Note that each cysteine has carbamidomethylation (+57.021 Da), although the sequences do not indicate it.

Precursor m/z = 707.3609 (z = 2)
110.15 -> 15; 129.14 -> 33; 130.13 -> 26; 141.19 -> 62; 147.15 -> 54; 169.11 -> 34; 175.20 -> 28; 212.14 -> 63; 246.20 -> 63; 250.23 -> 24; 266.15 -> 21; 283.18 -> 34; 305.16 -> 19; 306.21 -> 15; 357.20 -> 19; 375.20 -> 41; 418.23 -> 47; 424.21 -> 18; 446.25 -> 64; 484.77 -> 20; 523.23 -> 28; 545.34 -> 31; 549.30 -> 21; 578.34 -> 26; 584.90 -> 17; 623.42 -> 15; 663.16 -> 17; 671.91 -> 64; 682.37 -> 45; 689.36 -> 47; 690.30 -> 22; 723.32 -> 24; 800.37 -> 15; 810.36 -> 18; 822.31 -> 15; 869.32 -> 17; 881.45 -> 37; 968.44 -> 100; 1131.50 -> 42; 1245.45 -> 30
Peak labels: y(1)+ +K 147.15; y(2)+ +V 246.20; y(3)+ +E 375.20; y(4)+ +A 446.25; y(5)+ +V 545.34; y(6)+ +H 682.37; y(7)+ +Q 810.36; y(8)+ +A 881.45; y(10)+ +YS 1131.50; y(11)+ +N 1245.45; y(11)++ 623.42; y(12)++ +P 671.91; b(2)+ +AP 169.11; b(3)+ +N 283.18; b(8)+ 869.32; b(11)++ +VAE 584.90; y(1)-H2O+ 129.14; y(3)-H2O+ 357.20; b(3)-NH3+ 266.15; a(2)+ 141.19; a(4)+ 418.23; y(9)++ or b(9)++ 484.77; y(9)+ or b(9)+ 968.44; H immonium 110.15
First choice: APNYSAQHVAEVK - 0.99
Modifications: none
Elemental formula: C62H96N18O20
Mass error: +1.7 ppm
Bonds covered: 11 of 12
Precursor neutral mass: 1412.707 Da
Order taken from the database: Y4-S5

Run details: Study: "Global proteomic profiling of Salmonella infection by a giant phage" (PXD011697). Sample: Salmonella phage SPN3US. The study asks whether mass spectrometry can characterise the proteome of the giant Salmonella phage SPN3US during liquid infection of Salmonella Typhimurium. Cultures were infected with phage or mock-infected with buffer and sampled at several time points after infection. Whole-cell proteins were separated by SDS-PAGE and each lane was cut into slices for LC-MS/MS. Proteins were digested with trypsin. The spectra were recorded on Orbitrap Fusion Lumos. MS2 resolution: low (0.5 m/z tolerance).